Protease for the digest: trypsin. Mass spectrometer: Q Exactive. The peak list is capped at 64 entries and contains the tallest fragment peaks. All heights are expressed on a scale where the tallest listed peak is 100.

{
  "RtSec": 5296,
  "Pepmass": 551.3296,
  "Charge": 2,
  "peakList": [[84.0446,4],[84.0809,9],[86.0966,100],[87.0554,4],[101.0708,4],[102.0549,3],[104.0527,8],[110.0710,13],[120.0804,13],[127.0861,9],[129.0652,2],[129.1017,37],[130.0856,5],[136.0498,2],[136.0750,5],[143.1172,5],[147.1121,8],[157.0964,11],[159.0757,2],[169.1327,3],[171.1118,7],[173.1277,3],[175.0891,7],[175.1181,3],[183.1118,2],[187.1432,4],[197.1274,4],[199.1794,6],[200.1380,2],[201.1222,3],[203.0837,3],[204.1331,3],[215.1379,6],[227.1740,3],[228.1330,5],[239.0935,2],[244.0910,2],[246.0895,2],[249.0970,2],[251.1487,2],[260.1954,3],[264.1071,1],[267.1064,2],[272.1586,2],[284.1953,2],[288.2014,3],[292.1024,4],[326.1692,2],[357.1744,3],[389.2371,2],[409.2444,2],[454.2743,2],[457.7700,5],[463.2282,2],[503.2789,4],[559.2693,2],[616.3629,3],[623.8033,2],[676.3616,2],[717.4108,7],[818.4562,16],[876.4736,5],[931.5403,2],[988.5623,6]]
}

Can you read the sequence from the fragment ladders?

The neutral mass of the precursor (m/z 551.3296, 2+) is 1100.645 Da.

Starting from water plus a proton (19.018), the y series reads from the C-terminus:
y1 147.1121: +128.0943 = K
y2 260.1954: +113.0833 = L/I
y3 389.2371: +129.0417 = E
y4 503.2789: +114.0418 = N
y5 616.3629: +113.0840 = L/I
y6 717.4108: +101.0479 = T
y7 818.4562: +101.0454 = T
y8 931.5403: +113.0841 = L/I
y9 988.5623: +57.0220 = G
Last y ion to whole peptide (MH+): 113.09 = L/I

From the N-terminus, the b series, with one proton (1.007) as its origin:
b2 171.1118: +170.1045 = possibly A + V, or G + L/I
b3 284.1953: +113.0835 = L/I

The peptide LGITTLNELK is the match, with a theoretical mass of 1100.644 Da. These steps cannot tell L from I.

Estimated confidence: secure, 99%
Matched peaks: 147.1121: y1, 260.1954: y2, 389.2371: y3, 503.2789: y4, 616.3629: y5, 717.4108: y6, 818.4562: y7, 931.5403: y8, 988.5623: y9, 171.1118: b2, 284.1953: b3, 129.1017: y1-H2O, 130.0856: y1-NH3, 143.1172: a2, 187.1432: IT-CO internal, 197.1274: IT-H2O internal, 200.1380: LN-CO internal, 215.1379: IT internal, 228.1330: LN internal, 244.0910: NE internal, 272.1586: GIT internal, 357.1744: LNE internal, 84.0446: immonium E-H2O, 84.0809: immonium K-NH3, 86.0966: immonium L/I, 87.0554: immonium N, 102.0549: immonium E